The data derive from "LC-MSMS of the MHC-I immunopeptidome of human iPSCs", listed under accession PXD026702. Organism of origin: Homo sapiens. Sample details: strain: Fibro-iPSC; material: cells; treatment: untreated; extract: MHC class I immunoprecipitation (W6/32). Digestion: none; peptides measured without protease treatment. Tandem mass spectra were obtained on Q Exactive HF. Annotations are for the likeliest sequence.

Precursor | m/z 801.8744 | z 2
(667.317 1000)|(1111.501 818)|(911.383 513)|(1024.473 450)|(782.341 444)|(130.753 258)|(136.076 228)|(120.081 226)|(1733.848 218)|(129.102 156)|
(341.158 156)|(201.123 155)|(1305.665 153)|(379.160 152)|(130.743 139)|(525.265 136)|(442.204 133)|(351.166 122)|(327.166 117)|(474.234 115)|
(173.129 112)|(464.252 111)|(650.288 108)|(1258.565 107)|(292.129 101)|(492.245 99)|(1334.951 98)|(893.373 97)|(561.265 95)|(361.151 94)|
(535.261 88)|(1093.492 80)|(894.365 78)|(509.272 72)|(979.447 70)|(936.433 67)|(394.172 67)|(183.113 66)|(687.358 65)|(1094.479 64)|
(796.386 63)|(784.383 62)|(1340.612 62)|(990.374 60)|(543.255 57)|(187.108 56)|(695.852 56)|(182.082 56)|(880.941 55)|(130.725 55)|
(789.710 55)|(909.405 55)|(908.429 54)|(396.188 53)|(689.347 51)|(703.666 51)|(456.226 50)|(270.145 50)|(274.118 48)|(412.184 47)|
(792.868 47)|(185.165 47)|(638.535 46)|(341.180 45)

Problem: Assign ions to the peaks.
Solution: 341.158: y3 +HAN; 442.204: y4 +T; 667.317: y6 +PQ; 782.341: y7 +D; 911.383: y8 +E; 1024.473: y9 +L; 1111.501: y10 +S; 1258.565: y11 +F; 201.123: b2 +LS; 492.245: b5 +SGF; 936.433: b9; 650.288: y6-NH3; 893.373: y8-H2O; 894.365: y8-NH3; 1093.492: y10-H2O; 1094.479: y10-NH3; 183.113: b2-H2O; 270.145: b3-H2O; 327.166: b4-H2O; 474.234: b5-H2O; 561.265: b6-H2O; 173.129: a2; 464.252: a5; 792.868: precursor-H2O++; 274.118: int SGF-H2O; 292.129: int SGF; 379.160: int SSGF; 535.261: int PQTHA; 120.081: imm(F)

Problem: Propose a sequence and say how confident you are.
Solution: LSSGFSLEDPQTHAN [secure, 99%]

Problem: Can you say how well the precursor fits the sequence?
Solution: The deviation from the calculated m/z of 801.8734 is +1.3 ppm.

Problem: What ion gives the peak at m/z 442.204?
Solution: m/z 442.204 represents y4, namely the last 4 residues (THAN), charge 1+.